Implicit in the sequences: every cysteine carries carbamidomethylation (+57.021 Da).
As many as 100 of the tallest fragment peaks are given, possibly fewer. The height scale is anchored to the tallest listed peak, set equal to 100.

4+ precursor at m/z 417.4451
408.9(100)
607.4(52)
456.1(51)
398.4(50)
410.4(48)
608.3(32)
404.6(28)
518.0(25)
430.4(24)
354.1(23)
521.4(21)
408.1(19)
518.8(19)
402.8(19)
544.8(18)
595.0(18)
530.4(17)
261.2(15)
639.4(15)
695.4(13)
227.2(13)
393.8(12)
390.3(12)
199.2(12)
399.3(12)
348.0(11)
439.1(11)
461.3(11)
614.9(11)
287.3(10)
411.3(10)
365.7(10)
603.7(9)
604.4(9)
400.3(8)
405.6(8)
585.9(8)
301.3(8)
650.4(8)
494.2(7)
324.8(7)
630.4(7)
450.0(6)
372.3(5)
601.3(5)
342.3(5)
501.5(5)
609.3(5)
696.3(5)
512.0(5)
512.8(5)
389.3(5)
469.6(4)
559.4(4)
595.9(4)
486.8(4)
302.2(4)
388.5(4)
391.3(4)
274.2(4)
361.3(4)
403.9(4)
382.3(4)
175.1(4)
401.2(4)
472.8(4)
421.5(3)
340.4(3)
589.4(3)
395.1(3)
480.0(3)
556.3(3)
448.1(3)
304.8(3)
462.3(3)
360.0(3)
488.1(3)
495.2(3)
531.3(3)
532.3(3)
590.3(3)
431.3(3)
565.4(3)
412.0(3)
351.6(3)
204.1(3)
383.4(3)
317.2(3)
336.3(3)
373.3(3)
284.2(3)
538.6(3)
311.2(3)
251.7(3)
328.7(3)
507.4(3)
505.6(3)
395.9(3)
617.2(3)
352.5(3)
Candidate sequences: {"DWHPADHISFAENK": "99%"}
PTMs: none
Formula: C75H103N21O23
Theoretical neutral mass: 1665.7536 Da
Precursor neutral mass: 1665.751 Da
Order not fixed by the main ion series: D1-W2, P4-A5, D6-H7, N13-K14
Fragment annotation:
  261.2 y2+
  390.3 y3+
  391.3 y3+ 13C
  410.4 y11+++
  430.4 b7++
  439.1 b3+
  456.1 y12+++
  461.3 y4+
  462.3 y4+ 13C
  521.4 b9-H2O++
  530.4 b9++
  595.0 b10-H2O++
  607.4 b5+
  608.3 y5+
  609.3 y5+ 13C
  614.9 y11++
  639.4 b11++
  695.4 y6+
  696.3 y6+ 13C

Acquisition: Taxon: Magallana gigas. The protease used was trypsin. The fragment scans are low resolution (about ±0.5 m/z).